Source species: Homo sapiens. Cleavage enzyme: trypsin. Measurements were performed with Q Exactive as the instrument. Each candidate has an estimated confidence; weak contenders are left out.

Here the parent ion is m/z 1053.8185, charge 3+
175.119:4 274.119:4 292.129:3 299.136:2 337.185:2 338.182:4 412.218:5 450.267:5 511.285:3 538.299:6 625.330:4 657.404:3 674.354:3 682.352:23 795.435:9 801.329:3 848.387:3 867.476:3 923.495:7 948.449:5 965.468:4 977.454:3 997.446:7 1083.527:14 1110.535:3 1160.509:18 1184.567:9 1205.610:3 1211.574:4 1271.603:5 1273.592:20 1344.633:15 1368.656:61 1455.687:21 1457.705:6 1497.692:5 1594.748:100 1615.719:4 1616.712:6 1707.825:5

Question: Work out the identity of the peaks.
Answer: [(175.119, "y1"), (274.119, "b3-H2O"), (292.129, "b3"), (299.136, "internal PSN"), (338.182, "y2"), (412.218, "internal PSNL"), (511.285, "internal PSNLV"), (538.299, "y4"), (625.330, "y5"), (674.354, "internal PSNLVY"), (682.352, "y6"), (795.435, "y7"), (848.387, "b8-H2O"), (923.495, "y8"), (948.449, "b9-NH3"), (965.468, "b9"), (1083.527, "y9"), (1110.535, "b10-H2O"), (1184.567, "y10"), (1271.603, "y11"), (1368.656, "y12"), (1455.687, "y13"), (1615.719, "y14"), (1616.712, "y14 isotope")]

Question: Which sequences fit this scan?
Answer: GFSYPSNLVYSTDLC[+57.0215]SPSTC[+57.0215]QLGSSLYR
ID confidence: near certain, 99%
Lower-ranked matches: none close

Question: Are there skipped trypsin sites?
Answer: Missed sites: 0.

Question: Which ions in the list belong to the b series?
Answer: b3 and b9.

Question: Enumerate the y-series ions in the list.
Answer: y1, y2, y4, y5, y6, y7, y8, y9, y10, y11, y12, y13 and y14.

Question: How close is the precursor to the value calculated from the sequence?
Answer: By calculation the m/z is 1053.8181, which means an error of +0.4 ppm.